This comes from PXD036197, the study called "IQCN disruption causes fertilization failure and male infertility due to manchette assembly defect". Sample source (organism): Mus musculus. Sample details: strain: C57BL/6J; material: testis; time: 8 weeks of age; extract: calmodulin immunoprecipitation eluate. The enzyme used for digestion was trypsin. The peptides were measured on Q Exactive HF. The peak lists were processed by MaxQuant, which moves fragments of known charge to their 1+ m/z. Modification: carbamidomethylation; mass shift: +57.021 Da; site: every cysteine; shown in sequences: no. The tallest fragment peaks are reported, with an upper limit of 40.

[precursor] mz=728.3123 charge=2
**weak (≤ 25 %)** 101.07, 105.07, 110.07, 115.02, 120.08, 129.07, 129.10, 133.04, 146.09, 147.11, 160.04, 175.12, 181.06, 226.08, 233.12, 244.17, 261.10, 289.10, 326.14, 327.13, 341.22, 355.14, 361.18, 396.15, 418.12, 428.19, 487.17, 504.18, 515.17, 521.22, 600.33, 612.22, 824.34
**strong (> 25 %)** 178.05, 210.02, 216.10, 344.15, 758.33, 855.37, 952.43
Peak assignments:
mz,ion
147.11,y1
244.17,y2
341.22,y3
758.33,y6
855.37,y7
428.19,y7(2+)
952.43,y8
216.10,b2
344.15,b3
504.18,b4
129.10,y1-H2O
326.14,b3-H2O
327.13,b3-NH3
487.17,b4-NH3
261.10,internal QC-CO
289.10,internal QC
355.14,internal CPP
418.12,internal PCC
515.17,internal PPCC
612.22,internal PPPCC
101.07,Q immonium
133.04,C(cam) immonium
Interpretation: TNQCPPPCCPPK
ID confidence: 0.99
Formula: C59H94N18O19S3 | Precursor mass error: -0.3 ppm | Protein: Sperm mitochondrial-associated cysteine-rich protein (Smcp, P15265)